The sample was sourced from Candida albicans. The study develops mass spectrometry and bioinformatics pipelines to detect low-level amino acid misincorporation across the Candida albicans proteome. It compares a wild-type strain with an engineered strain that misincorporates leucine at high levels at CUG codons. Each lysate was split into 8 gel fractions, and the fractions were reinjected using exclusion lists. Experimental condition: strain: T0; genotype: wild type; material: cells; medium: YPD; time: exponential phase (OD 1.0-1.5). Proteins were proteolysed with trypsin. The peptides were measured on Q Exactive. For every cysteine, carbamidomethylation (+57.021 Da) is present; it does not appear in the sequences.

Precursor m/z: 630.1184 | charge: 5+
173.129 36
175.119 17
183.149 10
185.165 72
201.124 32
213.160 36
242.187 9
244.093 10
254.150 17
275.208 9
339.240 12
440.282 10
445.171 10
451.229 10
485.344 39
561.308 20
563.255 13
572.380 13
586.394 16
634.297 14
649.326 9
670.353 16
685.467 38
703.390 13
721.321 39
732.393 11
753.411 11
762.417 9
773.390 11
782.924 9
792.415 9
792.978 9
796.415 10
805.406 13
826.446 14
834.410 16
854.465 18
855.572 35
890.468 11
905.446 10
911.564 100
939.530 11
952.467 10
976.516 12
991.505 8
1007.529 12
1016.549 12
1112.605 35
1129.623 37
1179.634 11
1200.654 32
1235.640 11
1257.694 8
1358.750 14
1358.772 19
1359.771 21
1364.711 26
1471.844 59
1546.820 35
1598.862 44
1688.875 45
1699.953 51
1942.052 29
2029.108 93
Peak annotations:
y1 +R: 175.12
y4 +SWD: 563.26
y5 +A: 634.30
y6 +S: 721.32
y7 +L: 834.41
y8 +A: 905.45
b10++: 561.31
b12 +QD: 1364.71
b13++ +V: 732.39
b14++ +T: 782.92
b28+++: 991.51
b14-H2O: 1546.82
Leading candidate: KSFKGHSHIVQDVTISADGAYALSASWDR (probable)
Modified residues: none
Elemental formula: C139H212N40O44
Calculated monoisotopic mass: 3145.5581 Da
Precursor error: -0.8 ppm
Share of listed intensity explained: 15%
Bond coverage: 10 of 28
From protein: Small ribosomal subunit protein RACK1 (ASC1, P83774)
Protein's organism: Candida albicans
Measured neutral mass: 3145.556 Da
Stretches of unproven order: K1-V10, Q11-D12, I15-Y21, S26-D28